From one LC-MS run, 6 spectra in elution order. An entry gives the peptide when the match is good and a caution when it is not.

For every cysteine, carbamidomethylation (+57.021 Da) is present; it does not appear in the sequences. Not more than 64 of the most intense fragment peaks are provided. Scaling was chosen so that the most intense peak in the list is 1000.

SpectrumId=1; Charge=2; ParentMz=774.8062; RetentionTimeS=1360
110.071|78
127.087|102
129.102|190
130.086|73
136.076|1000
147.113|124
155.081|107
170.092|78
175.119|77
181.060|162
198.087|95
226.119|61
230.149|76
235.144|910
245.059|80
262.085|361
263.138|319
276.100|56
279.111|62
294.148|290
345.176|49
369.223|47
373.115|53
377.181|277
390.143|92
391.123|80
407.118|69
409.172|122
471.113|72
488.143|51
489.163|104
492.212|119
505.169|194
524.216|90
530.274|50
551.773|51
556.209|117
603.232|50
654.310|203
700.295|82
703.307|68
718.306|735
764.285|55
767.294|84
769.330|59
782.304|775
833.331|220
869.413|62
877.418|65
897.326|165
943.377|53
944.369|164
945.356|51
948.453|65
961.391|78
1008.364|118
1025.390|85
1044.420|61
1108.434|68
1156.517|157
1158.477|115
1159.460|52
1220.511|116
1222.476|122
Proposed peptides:
- ETCFDMLQM(+15.99)DSR [0.60]
- ETCFDM(+15.99)LQMDSR [0.30]
The doubt is over which residue is modified.
Fragment assignments, assuming the first: y1 at 175.119; y3 at 377.181; y4 at 524.216; y9 at 1158.477; b3 at 391.123; b7 at 897.326; b8 at 1025.390; b3-H2O at 373.115; b8-NH3 at 1008.364; b9-CH4SO at 1108.434

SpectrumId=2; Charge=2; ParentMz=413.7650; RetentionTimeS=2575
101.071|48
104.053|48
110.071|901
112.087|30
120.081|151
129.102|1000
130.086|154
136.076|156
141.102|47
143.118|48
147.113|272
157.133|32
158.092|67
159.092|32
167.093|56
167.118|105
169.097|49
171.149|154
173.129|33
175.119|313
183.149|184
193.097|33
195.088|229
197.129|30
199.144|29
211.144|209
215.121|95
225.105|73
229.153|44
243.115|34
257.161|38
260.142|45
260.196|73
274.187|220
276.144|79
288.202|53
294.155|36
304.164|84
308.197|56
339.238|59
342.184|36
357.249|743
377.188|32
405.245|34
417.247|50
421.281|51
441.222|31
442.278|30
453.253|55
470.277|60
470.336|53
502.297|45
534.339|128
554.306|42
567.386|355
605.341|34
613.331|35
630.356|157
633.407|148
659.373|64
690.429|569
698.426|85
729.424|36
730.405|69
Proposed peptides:
- KMPLPLK [0.99]
Residues the ladder does not order: none
Fragment assignments: y1 at 147.113; y2 at 260.196; y3 at 357.249; y4 at 470.336; y5 at 567.386; y6 at 698.426; b2 at 260.142; b4 at 470.277; y1-H2O at 129.102; y1-NH3 at 130.086; y3-H2O at 339.238; b2-NH3 at 243.115; b4-NH3 at 453.253; int(PLP) at 308.197; int(MPL) at 342.184; int(PLPL) at 421.281; imm. M at 104.053
Likely interfering peptide: HGVFLVR, 2+, precursor 414.25. Ions: y1 at 175.119; b2 at 195.088; y2 at 274.187; b3 at 294.155; b4 at 441.222; y4 at 534.339; b5 at 554.306; y5 at 633.407; y6 at 690.429

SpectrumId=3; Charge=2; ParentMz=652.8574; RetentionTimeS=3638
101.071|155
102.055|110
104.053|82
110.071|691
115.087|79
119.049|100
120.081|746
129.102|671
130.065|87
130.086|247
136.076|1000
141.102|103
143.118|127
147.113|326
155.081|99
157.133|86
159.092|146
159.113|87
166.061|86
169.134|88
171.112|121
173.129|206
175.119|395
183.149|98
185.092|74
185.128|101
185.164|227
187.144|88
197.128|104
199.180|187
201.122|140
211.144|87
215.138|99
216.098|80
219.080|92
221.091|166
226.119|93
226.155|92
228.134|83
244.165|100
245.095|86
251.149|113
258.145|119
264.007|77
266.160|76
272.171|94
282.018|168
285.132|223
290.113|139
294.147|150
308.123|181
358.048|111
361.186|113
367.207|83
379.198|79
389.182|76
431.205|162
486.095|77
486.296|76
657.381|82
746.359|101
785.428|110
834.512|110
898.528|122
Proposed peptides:
- YGSVIQLLHM(+15.99)K [0.99]
Residues the ladder does not order: Y1-G2
Fragment assignments: y1 at 147.113; y2 at 294.147; y3 at 431.205; y5 at 657.381; y6 at 785.428; y7 at 898.528; b2 at 221.091; b3 at 308.123; y1-H2O at 129.102; y1-NH3 at 130.086; y3-CH4SO at 367.207; y7-CH4SO at 834.512; b3-H2O at 290.113; b4-H2O at 389.182; imm. Q at 101.071; imm. M at 104.053; imm. H at 110.071; imm. Y at 136.076

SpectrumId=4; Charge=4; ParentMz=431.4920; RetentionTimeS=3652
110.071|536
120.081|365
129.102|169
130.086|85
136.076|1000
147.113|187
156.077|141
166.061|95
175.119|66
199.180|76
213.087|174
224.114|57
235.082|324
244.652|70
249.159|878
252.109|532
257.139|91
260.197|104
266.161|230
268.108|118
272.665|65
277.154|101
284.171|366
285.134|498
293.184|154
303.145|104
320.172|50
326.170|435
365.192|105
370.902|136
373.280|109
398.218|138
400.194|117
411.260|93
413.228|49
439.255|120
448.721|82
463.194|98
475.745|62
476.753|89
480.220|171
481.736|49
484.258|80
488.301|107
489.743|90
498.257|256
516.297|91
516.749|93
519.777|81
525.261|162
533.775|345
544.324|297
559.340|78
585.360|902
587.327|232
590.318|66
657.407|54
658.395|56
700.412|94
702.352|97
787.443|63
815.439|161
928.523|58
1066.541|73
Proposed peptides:
- NHLDYRPVALLFHK [0.99]
Residues the ladder does not order: N1-H2, Y5-R6, L11-F12
Fragment assignments: y1 at 147.113; y2 at 284.171; y4 at 544.324; y4++ at 272.665; y5 at 657.407; b2 at 252.109; b3 at 365.192; b4 at 480.220; b6++ at 400.194; b7++ at 448.721; b8++ at 498.257; b9 at 1066.541; b9++ at 533.775; b10++ at 590.318; y1-H2O at 129.102; y1-NH3 at 130.086; y2-H2O at 266.161; y3-H2O at 413.228; b2-NH3 at 235.082; b4-NH3 at 463.194; b8-NH3++ at 489.743; b9-NH3++ at 525.261; a2 at 224.114; int(FH-CO) at 257.139; int(FH) at 285.134; int(YR) at 320.172; int(LFH) at 398.218; imm. H at 110.071; imm. F at 120.081; imm. Y at 136.076

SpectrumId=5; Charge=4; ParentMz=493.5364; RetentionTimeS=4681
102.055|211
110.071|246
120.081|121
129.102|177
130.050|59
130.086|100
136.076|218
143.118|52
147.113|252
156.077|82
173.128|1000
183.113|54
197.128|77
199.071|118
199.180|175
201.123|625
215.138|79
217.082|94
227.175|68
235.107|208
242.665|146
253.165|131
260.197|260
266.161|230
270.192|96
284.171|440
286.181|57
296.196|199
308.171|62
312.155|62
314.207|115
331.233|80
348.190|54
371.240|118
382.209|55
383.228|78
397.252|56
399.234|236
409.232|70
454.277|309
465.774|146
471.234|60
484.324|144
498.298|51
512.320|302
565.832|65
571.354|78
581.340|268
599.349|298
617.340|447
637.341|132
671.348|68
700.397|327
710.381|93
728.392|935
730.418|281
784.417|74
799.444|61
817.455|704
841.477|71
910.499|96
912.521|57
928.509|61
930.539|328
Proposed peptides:
- LRELSELSLLSLYGIHK [0.99]
Residues the ladder does not order: L1-R2
Fragment assignments: y1 at 147.113; y2 at 284.171; y3 at 397.252; y4 at 454.277; y5 at 617.340; y6 at 730.418; y7 at 817.455; y7++ at 409.232; y8 at 930.539; y8++ at 465.774; y10++ at 565.832; b2 at 270.192; b3 at 399.234; b4 at 512.320; b5 at 599.349; b6 at 728.392; b7 at 841.477; b8 at 928.509; y1-H2O at 129.102; y1-NH3 at 130.086; y2-H2O at 266.161; y7-H2O at 799.444; y8-H2O at 912.521; b2-NH3 at 253.165; b3-NH3 at 382.209; b5-H2O at 581.340; b6-H2O at 710.381; b8-H2O at 910.499; a3 at 371.240; a4 at 484.324; a5 at 571.354; a6 at 700.397; int(LS-CO) at 173.128; int(LS-H2O) at 183.113; int(SE-H2O) at 199.071; int(LL-CO) at 199.180; int(LS) at 201.123; int(SE) at 217.082; int(LL) at 227.175; int(LSL-H2O) at 296.196; int(GIH) at 308.171; int(LSL) at 314.207; int(YGIH) at 471.234; imm. E at 102.055; imm. H at 110.071; imm. Y at 136.076

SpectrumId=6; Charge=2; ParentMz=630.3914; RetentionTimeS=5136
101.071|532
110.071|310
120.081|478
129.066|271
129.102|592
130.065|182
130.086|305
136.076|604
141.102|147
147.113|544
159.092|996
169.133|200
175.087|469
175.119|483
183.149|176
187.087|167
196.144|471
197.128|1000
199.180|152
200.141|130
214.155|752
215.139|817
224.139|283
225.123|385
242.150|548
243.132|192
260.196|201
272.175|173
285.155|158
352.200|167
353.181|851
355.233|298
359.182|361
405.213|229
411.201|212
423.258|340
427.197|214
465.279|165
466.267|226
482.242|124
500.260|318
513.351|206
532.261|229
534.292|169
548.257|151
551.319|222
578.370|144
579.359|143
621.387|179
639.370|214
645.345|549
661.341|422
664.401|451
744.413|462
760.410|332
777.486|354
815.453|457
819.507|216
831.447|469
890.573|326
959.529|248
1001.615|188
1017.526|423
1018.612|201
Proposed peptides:
- QIQLLLQYLK [0.99]
Residues the ladder does not order: Q1-I2
Fragment assignments: y1 at 147.113; y2 at 260.196; y3 at 423.258; y4 at 551.319; y5 at 664.401; y6 at 777.486; y7 at 890.573; b2 at 242.150; y1-H2O at 129.102; y1-NH3 at 130.086; y4-NH3 at 534.292; b2-H2O at 224.139; b2-NH3 at 225.123; b3-H2O at 352.200; b3-NH3 at 353.181; b4-H2O at 465.279; b4-NH3 at 466.267; b5-H2O at 578.370; b7-H2O at 819.507; a1 at 101.071; a2 at 214.155; p-H2O++ at 621.387; int(IQL) at 355.233; int(LQY) at 405.213; imm. Y at 136.076

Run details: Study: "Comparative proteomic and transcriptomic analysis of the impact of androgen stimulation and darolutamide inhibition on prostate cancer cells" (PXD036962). Source species: Homo sapiens. The sample: strain: VCaP; material: prostate cancer cell line. The proteins underwent trypsin digestion. The instrument was Q Exactive Plus, and the fragmentation method was HCD.